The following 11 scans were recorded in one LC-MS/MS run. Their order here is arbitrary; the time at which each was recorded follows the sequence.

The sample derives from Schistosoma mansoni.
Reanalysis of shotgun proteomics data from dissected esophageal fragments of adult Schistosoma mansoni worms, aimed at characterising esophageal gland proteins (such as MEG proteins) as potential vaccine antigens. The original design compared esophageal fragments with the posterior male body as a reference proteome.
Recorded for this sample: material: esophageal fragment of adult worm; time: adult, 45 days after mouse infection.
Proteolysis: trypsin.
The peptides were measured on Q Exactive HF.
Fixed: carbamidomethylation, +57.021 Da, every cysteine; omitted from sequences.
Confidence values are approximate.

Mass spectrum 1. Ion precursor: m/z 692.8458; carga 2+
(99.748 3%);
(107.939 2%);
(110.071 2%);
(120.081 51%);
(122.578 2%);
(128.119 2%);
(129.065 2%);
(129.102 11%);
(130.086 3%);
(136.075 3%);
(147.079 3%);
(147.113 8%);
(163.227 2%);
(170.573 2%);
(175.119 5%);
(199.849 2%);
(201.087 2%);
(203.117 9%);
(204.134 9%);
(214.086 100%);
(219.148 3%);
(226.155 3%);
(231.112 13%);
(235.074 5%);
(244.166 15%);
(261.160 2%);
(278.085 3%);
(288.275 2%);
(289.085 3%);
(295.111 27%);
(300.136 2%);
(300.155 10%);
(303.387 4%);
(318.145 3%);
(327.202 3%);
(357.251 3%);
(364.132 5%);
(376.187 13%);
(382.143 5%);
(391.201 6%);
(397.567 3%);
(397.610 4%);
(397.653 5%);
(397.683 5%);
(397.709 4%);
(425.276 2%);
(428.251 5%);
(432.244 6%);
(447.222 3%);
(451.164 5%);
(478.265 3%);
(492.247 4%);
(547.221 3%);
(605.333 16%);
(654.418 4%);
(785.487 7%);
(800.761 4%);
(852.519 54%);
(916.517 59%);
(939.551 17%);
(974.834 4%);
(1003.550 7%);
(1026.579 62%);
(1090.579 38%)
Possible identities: {"FM(+15.99)SSPTLLTM(+15.99)PK": "99%"}
Assignments: y1 (147.113) | y2 (244.166) | y3 (391.201) | y4 (492.247) | y5 (605.333) | y8 (916.517) | y9 (1003.550) | y10 (1090.579) | b2 (295.111) | b3 (382.143) | y1-H2O (129.102) | y1-NH3 (130.086) | y2-H2O (226.155) | y3-CH4SO (327.202) | y4-CH4SO (428.251) | y6-CH4SO (654.418) | y8-CH4SO (852.519) | y9-CH4SO (939.551) | y10-CH4SO (1026.579) | b2-CH4SO (231.112) | b3-CH4SO (318.145) | b3-H2O (364.132) | b4-H2O (451.164) | internal PTLL (425.276) | imm. F (120.081)
Eluted at 44.0 min

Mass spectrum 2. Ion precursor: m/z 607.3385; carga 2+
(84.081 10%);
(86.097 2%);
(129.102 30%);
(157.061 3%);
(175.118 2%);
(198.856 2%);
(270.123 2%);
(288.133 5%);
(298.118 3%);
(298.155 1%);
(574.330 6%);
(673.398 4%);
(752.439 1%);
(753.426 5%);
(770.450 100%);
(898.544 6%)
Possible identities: {"EWKPVTQLGR": "99%"}
Assignments: y1 (175.118) | y5 (574.330) | y6 (673.398) | y7 (770.450) | y8 (898.544) | y7-H2O (752.439) | y7-NH3 (753.426) | b2-H2O (298.118) | a2 (288.133) | imm. K-NH3 (84.081) | imm. L/I (86.097)
Eluted at 38.4 min

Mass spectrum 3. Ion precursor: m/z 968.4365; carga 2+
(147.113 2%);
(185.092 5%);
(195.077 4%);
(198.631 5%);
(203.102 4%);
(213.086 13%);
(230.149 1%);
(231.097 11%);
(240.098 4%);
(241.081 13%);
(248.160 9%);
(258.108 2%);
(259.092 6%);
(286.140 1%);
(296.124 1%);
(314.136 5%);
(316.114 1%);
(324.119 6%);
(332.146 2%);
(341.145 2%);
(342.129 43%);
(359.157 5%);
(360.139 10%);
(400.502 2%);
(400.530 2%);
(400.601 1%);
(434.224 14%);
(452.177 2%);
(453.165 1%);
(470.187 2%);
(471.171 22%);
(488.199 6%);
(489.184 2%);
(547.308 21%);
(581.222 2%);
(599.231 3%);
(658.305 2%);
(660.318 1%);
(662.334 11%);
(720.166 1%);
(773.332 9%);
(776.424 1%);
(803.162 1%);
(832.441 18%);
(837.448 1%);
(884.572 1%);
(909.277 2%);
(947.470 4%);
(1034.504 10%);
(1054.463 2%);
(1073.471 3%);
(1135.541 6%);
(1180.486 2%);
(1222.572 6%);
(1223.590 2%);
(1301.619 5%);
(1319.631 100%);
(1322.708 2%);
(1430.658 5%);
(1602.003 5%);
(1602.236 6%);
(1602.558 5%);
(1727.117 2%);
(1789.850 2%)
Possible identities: {"(+42.01)-SETEQPSTSDGLDIGETK": "99%"}
Assignments: y1 (147.113) | y2 (248.160) | y4 (434.224) | y5 (547.308) | y6 (662.334) | y8 (832.441) | y9 (947.470) | y10 (1034.504) | y11 (1135.541) | y12 (1222.572) | y13 (1319.631) | y13++ (660.318) | b2 (259.092) | b3 (360.139) | b4 (489.184) | y2-H2O (230.149) | y13-H2O (1301.619) | y14-NH3 (1430.658) | b2-H2O (241.081) | b3-H2O (342.129) | b4-H2O (471.171) | b5-H2O (599.231) | a2 (231.097) | a3 (332.146) | internal PS (185.092) | internal EQ-H2O (240.098) | internal EQ (258.108) | internal PST (286.140) | internal TEQ-H2O (341.145) | internal TEQ (359.157) | internal ETEQ (488.199)
Eluted at 52.2 min

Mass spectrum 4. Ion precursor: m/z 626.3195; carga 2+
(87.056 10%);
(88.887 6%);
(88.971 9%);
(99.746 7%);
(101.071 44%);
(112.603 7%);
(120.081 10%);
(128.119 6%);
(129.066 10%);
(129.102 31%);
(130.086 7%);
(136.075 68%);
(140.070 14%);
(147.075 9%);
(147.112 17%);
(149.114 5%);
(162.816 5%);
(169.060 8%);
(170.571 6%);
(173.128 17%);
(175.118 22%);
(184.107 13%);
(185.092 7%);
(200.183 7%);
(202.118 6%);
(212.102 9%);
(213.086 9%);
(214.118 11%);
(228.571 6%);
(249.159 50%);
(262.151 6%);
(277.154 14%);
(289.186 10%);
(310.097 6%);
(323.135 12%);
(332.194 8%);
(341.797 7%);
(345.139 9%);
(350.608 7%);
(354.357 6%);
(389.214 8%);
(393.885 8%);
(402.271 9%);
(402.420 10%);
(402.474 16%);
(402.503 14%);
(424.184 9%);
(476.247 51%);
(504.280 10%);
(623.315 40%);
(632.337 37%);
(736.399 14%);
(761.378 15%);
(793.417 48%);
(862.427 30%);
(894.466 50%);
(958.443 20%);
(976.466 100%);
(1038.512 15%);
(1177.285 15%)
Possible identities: {"QTQTGLFSGGQK": "99%"}
Assignments: y1 (147.112) | y3 (332.194) | y4 (389.214) | y5 (476.247) | y6 (623.315) | y7 (736.399) | y8 (793.417) | y9 (894.466) | y1-H2O (129.102) | y1-NH3 (130.086) | b2-H2O (212.102) | b2-NH3 (213.086) | a1 (101.071) | a2 (202.118) | imm. F (120.081)
Eluted at 32.2 min

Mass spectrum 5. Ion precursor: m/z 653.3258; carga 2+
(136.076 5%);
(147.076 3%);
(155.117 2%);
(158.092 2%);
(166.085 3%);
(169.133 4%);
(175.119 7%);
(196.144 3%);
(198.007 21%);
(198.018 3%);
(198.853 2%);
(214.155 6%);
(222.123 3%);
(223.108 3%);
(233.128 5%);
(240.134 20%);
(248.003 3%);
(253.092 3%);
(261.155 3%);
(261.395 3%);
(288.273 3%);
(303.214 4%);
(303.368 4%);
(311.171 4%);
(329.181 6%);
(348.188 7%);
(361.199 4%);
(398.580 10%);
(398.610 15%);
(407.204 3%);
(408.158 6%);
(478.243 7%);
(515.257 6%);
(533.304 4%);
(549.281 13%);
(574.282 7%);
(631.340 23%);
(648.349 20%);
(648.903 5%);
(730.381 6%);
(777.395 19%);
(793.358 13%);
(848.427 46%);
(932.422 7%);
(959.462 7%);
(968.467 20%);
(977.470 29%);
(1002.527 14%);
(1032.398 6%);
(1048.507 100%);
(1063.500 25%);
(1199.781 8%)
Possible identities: {"EKAEAEVAAMTR": "99%"}
Assignments: y1 (175.119) | y3 (407.204) | y4 (478.243) | y5 (549.281) | y6 (648.349) | y7 (777.395) | y8 (848.427) | y9 (977.470) | y10 (1048.507) | b3 (329.181) | y1-NH3 (158.092) | y9-H2O (959.462) | b2-H2O (240.134) | b3-H2O (311.171)
Eluted at 31.2 min

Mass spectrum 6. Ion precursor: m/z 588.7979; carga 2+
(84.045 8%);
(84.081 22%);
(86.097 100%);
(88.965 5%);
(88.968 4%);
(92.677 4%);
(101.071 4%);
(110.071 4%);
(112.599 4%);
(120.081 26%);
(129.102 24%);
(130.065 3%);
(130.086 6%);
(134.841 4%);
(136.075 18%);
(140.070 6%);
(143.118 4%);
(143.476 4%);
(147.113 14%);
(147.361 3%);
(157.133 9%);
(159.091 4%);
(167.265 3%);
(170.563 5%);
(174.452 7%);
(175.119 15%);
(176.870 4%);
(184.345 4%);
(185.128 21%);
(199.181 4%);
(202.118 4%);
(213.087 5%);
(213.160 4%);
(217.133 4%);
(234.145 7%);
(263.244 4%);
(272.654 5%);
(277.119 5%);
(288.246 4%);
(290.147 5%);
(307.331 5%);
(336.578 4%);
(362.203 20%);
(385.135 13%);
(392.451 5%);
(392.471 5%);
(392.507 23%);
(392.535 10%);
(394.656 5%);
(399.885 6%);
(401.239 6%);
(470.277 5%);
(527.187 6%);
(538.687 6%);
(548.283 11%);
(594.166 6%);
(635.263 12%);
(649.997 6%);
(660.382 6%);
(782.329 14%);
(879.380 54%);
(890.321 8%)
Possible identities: {"LALPFTDEDR": "99%"}
Assignments: y1 (175.119) | y2 (290.147) | y5 (635.263) | y6 (782.329) | y7 (879.380) | b2 (185.128) | a2 (157.133) | imm. E-H2O (84.045) | imm. L/I (86.097) | imm. F (120.081)
Eluted at 57.5 min

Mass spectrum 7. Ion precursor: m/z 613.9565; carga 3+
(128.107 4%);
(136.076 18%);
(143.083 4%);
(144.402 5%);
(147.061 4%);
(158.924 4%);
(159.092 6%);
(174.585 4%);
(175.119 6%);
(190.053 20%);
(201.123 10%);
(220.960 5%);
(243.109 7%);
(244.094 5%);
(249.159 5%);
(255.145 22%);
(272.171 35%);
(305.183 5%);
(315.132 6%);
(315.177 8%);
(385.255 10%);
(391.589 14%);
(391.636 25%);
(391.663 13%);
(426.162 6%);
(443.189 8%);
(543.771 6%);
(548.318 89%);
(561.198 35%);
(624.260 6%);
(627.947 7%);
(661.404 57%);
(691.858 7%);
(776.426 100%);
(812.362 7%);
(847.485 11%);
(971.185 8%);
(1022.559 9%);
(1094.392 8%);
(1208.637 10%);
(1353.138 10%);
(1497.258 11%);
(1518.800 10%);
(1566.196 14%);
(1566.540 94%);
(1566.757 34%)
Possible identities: {"(+42.01)-M(+15.99)QNEAGEFVDIYIPR": "99%"}
Assignments: y1 (175.119) | y2 (272.171) | y3 (385.255) | y4 (548.318) | y5 (661.404) | y6 (776.426) | y8 (1022.559) | y10 (1208.637) | b1 (190.053) | b4 (561.198) | y2-NH3 (255.145) | internal QN (243.109) | internal NE (244.094) | internal NEA (315.132) | internal QNEA (443.189) | imm. Y (136.076)
Eluted at 77.8 min

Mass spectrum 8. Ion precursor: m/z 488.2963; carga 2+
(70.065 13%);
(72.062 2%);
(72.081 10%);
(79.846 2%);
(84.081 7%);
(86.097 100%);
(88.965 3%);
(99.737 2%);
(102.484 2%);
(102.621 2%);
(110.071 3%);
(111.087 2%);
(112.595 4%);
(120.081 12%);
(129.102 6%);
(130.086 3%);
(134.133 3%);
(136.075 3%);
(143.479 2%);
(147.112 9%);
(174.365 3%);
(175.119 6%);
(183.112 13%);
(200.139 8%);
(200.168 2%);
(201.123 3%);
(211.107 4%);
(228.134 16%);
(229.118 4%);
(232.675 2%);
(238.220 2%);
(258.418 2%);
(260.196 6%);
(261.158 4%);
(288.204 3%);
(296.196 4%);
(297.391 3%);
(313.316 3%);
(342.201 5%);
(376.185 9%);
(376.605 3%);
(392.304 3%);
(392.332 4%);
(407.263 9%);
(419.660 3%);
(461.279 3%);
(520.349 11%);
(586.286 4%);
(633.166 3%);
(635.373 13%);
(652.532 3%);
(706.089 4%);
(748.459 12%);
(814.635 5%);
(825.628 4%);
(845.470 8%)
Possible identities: {"LNIDLFLK": "99%"}
Assignments: y1 (147.112) | y2 (260.196) | y3 (407.263) | y4 (520.349) | y5 (635.373) | y6 (748.459) | b2 (228.134) | y1-H2O (129.102) | y1-NH3 (130.086) | y7-NH3 (845.470) | b2-NH3 (211.107) | a2 (200.139) | internal ID-CO (201.123) | internal ID (229.118) | internal LF (261.158) | internal IDL (342.201) | internal DLF (376.185) | imm. K-NH3 (84.081) | imm. L/I (86.097) | imm. F (120.081)
Eluted at 67.2 min

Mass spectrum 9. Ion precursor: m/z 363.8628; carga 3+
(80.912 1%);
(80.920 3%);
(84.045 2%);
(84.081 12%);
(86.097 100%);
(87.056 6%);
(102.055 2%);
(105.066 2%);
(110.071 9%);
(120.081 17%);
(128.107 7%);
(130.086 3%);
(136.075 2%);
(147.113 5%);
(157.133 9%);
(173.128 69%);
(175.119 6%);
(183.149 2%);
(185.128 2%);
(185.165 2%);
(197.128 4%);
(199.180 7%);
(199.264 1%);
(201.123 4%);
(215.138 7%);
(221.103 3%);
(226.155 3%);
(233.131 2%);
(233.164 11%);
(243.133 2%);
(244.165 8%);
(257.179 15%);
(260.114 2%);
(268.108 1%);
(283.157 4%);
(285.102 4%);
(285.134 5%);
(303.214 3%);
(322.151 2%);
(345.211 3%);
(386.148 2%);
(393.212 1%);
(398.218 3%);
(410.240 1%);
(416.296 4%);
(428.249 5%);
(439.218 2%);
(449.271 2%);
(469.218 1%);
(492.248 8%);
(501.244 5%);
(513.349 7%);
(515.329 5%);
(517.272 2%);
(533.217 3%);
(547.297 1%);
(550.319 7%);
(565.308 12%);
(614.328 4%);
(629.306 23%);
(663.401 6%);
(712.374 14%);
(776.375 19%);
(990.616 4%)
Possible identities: {"SIIFHM(+15.99)TPK": "99%"}
Assignments: y1 (147.113) | y2 (244.165) | y3 (345.211) | y4 (492.248) | y5 (629.306) | y6 (776.375) | b2 (201.123) | y1-NH3 (130.086) | y2-H2O (226.155) | y4-CH4SO (428.249) | y5-CH4SO (565.308) | y6-CH4SO (712.374) | a2 (173.128) | internal HM(+15.99) (285.102) | internal FH (285.134) | internal HM(+15.99)T (386.148) | internal IFH (398.218) | internal FHM(+15.99)T (533.217) | imm. K-NH3 (84.081) | imm. L/I (86.097) | imm. H (110.071) | imm. F (120.081)
Eluted at 31.9 min

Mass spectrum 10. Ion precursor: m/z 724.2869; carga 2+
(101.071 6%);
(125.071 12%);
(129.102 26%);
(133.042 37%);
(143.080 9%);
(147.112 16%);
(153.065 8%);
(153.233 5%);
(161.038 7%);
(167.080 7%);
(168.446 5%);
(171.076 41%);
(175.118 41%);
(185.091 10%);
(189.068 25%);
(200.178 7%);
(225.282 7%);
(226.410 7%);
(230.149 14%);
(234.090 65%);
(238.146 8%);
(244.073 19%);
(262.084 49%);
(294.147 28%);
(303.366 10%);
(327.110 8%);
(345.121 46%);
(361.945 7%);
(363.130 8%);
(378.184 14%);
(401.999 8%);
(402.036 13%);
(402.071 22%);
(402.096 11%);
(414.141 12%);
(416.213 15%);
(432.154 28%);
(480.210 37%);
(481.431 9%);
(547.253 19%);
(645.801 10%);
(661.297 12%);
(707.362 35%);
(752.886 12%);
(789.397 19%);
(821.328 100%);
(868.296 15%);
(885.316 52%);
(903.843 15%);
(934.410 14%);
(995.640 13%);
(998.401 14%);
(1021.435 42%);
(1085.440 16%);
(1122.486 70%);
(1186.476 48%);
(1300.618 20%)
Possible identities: {"CTTSICNMGEM(+15.99)K": "99%"}
Assignments: y1 (147.112) | y2 (294.147) | y4 (480.210) | y7 (885.316) | y8 (998.401) | y9 (1085.440) | y10 (1186.476) | b2 (262.084) | b3 (363.130) | y1-H2O (129.102) | y2-CH4SO (230.149) | y4-CH4SO (416.213) | y5-CH4SO (547.253) | y6-CH4SO (661.297) | y7-CH4SO (821.328) | y7-NH3 (868.296) | y8-CH4SO (934.410) | y9-CH4SO (1021.435) | y10-CH4SO (1122.486) | b2-H2O (244.073) | b3-H2O (345.121) | b4-H2O (432.154) | a1 (133.042) | a2 (234.090)
Eluted at 30.2 min

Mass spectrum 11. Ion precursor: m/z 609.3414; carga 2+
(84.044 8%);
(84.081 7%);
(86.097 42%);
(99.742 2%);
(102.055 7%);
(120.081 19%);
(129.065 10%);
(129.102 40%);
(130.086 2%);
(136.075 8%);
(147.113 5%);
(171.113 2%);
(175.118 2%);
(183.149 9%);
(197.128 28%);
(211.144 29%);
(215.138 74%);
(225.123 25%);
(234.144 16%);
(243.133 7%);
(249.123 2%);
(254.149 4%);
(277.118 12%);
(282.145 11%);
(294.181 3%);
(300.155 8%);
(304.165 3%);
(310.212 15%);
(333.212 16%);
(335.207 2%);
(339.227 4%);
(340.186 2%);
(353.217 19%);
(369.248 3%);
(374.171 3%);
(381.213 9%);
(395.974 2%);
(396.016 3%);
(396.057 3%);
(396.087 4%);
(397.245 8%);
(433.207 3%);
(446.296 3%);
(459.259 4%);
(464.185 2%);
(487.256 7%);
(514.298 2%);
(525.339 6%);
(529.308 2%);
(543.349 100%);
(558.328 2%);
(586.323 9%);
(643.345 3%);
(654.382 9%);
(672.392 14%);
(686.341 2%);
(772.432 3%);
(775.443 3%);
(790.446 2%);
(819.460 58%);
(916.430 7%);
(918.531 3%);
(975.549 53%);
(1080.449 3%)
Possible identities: {"EIGVFEPLVSK": "99%"}
Assignments: y1 (147.113) | y2 (234.144) | y3 (333.212) | y4 (446.296) | y5 (543.349) | y6 (672.392) | y7 (819.460) | y8 (918.531) | y9 (975.549) | b2 (243.133) | b3 (300.155) | y1-H2O (129.102) | y1-NH3 (130.086) | y5-H2O (525.339) | y6-H2O (654.382) | b2-H2O (225.123) | b3-H2O (282.145) | b4-H2O (381.213) | a1 (102.055) | a2 (215.138) | internal IG (171.113) | internal PL-CO (183.149) | internal PL (211.144) | internal FE-CO (249.123) | internal FE (277.118) | internal GVF (304.165) | internal PLV (310.212) | internal EPL (340.186) | internal FEP (374.171) | internal PLVS (397.245) | internal GVFE (433.207) | internal FEPL (487.256) | imm. E-H2O (84.044) | imm. K-NH3 (84.081) | imm. L/I (86.097) | imm. F (120.081)
Eluted at 60.0 min